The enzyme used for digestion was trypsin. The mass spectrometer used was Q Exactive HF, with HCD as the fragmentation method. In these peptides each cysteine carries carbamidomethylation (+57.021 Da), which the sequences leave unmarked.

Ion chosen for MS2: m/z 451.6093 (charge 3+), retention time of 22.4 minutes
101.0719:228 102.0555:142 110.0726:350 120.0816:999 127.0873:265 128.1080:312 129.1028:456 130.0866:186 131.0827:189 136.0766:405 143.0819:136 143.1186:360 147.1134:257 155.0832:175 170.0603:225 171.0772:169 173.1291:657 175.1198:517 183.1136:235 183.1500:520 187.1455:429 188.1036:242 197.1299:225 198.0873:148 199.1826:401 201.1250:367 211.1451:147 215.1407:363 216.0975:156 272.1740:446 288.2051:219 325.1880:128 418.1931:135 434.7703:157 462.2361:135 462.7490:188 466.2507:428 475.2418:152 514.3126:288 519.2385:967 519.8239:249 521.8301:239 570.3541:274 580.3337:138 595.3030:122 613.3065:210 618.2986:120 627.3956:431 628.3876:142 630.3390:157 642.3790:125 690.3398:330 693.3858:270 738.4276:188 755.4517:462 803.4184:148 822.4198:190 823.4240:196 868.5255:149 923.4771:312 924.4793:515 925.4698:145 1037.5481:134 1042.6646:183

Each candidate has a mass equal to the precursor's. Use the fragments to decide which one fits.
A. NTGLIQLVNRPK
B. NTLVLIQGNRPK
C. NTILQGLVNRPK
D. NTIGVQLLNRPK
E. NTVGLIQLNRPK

Result: E, NTVGLIQLNRPK. How many b and y ions match? 3 for A, 3 for B, 3 for C, 6 for D and 8 for E.

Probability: 99%
Ion assignments:
imm. Q 101.07
y1-H2O 129.10
y1-NH3 130.09
y1 147.11
a2 188.10
b2-H2O 198.09
b2 216.10
y7 2+ 434.77
y4 514.31
y9 2+ 519.82
y5 627.40
y6-NH3 738.43
y6 755.45
y7 868.53